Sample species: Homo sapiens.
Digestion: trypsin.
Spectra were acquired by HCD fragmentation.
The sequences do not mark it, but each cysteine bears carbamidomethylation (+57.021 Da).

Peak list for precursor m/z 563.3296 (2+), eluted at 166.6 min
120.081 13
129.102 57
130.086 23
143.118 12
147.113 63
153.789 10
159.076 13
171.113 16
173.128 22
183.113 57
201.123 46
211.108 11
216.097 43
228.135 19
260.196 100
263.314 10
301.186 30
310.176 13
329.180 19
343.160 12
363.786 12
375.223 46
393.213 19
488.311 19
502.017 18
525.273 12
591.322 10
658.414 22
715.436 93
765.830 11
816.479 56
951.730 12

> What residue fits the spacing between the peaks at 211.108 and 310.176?
The gap comes to 99.068. The residue that fits is valine (V), residue mass 99.068.

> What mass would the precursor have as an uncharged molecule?
1124.645 Da = 2 × (m/z − 1.00728).

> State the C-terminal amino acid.
Lysine [K].

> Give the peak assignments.
147.113 y1 +K, 260.196 y2 +L, 375.223 y3 +D, 488.311 y4 +I, 658.414 y6 +GI, 715.436 y7 +G, 816.479 y8 +T, 211.108 b2 +[-17.0265]-QV, 310.176 b3 +V, 525.273 b6 +TGG, 129.102 y1-H2O, 130.086 y1-NH3, 393.213 b4-H2O, 183.113 a2, 143.118 int. GI-CO, 159.076 int. TG, 171.113 int. GI, 173.128 int. VT-CO, 201.123 int. VT, 216.097 int. TGG, 228.135 int. GGI, 329.180 int. TGGI

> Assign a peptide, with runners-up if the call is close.
1. [-17.0265]-QVVTGGIIDLK (prob. 99%)

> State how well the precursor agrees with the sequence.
+0.5 ppm, based on a calculated m/z of 563.3293.